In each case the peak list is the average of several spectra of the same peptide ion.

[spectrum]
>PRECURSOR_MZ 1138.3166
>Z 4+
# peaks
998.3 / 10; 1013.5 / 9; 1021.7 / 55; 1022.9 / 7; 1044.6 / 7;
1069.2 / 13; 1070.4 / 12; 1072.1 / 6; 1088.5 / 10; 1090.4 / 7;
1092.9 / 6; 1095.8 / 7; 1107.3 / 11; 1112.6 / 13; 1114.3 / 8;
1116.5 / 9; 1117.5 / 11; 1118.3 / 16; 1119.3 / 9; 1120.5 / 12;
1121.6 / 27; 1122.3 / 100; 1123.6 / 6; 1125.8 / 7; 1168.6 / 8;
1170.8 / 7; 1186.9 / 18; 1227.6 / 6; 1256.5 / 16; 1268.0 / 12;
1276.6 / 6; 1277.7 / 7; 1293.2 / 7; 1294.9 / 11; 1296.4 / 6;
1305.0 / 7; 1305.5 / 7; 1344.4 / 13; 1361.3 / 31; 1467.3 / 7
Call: M(ox)M(ox)ACAVIFETRPALALITTIANVAMKESNMQVASFVYSHMK (prob. 40%); else M(ox)MACAVIFETRPALALITTIANVAM(ox)KESNMQVASFVYSHMK (prob. 10%); else M(ox)MACAVIFETRPALALITTIANVAMKESNM(ox)QVASFVYSHMK (prob. 10%); else MM(ox)ACAVIFETRPALALITTIANVAM(ox)KESNMQVASFVYSHMK (prob. 10%)
Too few site-determining ions to place the modification firmly.
Peak assignments under the best match: 998.3: y8, 1069.2: y9, 1116.5: b21-H2O^2, 1168.6: y10, 1186.9: y21^2, 1268.0: b24^2, 1296.4: y11, 1344.4: y24^2 or b37-H2O^3, 1361.3: y37^3

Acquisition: The analysed material came from Gallus gallus. Ions fragmented via CID. Fragment tolerance: 0.5 m/z.